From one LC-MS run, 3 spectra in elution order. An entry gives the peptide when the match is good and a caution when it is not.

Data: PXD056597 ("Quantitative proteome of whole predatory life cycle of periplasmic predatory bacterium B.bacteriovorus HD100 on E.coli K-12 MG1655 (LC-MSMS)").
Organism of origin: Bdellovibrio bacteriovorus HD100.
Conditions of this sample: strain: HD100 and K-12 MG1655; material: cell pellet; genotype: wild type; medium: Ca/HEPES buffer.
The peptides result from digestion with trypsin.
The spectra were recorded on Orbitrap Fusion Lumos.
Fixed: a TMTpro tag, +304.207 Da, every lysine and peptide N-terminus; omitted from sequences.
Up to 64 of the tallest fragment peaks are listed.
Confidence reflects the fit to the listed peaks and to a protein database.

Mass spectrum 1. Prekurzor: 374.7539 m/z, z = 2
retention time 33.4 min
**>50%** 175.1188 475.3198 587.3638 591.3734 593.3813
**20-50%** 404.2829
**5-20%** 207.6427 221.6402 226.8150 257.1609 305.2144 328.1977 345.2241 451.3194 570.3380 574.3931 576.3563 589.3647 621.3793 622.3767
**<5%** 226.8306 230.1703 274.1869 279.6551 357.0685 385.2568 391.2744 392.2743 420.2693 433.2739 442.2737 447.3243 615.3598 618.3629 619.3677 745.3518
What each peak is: nothing assigned
Matches: not identified

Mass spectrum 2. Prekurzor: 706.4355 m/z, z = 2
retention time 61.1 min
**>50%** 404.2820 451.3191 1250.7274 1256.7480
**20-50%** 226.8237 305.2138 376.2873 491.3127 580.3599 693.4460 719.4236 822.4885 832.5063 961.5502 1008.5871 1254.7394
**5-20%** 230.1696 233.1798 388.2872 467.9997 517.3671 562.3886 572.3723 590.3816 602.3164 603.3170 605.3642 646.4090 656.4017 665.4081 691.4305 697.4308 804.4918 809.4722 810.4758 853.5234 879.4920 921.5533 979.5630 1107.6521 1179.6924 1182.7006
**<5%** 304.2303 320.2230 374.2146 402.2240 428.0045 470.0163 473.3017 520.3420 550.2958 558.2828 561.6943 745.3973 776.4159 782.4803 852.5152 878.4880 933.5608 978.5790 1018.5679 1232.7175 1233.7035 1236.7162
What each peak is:
- y1 +K, 451.3191
- y2 +E, 580.3599
- y3 +L, 693.4460
- y4 +E, 822.4885
- y5 +V, 921.5533
- y6 +S, 1008.5871
- b1 +V, 404.2820
- b2 +S, 491.3127
- b3 +V, 590.3816
- b4 +E, 719.4236
- b5 +L, 832.5063
- b6 +E, 961.5502
- b2-H2O, 473.3017
- b3-H2O, 572.3723
- a1, 376.2873
- a3, 562.3886
- a4, 691.4305
- a6, 933.5608
- prec-H2O^2, 697.4308
- whole tag, 305.2138
Matches:
1. VSVELEK [tentative, 60%]
2. VSVEIEK [speculative, 35%]

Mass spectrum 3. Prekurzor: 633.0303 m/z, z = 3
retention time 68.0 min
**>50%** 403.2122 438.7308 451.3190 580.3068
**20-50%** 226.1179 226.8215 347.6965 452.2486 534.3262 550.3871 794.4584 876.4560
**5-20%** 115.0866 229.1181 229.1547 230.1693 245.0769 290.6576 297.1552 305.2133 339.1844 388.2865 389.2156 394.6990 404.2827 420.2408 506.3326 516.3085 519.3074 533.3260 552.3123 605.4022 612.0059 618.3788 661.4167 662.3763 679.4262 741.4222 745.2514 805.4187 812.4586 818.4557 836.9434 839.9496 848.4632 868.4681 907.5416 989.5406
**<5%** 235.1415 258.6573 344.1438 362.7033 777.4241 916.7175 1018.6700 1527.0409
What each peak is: nothing assigned
Matches: unidentified
Several fragments fit a peptide of similar m/z: M[+15.9949]QPQAIIDEVK [z=3] - y1 451.3190, y2 550.3871, b2 580.3068, y3 679.4262, y4 794.4584, b4 805.4187, b5 876.4560, y5 907.5416, b6 989.5406